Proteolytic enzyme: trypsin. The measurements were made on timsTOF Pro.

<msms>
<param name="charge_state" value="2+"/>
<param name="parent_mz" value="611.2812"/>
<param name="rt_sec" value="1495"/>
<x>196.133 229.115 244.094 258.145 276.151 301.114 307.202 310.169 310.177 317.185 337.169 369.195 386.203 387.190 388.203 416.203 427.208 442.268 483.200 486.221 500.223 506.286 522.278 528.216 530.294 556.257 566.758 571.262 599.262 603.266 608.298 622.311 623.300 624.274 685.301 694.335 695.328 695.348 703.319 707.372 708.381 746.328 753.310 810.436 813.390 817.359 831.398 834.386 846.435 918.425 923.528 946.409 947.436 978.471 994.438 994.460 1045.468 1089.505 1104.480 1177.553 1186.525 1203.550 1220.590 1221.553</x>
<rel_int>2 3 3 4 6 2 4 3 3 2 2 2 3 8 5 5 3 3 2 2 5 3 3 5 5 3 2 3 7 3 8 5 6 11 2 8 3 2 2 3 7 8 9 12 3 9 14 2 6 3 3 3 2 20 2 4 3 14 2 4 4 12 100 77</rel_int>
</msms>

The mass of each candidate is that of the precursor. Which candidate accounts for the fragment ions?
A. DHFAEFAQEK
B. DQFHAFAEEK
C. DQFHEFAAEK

B = DQFHAFAEEK.

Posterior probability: 0.99
Peaks accounted for: 1221.553 p, 978.471 y8, 831.398 y7, 1089.505 y9-NH3, 817.359 b7, 694.335 y6, 387.190 y3-H2O, 746.328 b6, 599.262 b5, 623.300 y5, 276.151 y2, 416.203 y7(2+), 500.223 a4, 528.216 b4, 258.145 y2-H2O, 946.409 b8, 244.094 b2, 427.208 internal-HAFA, 813.390 y7-H2O, 571.262 a5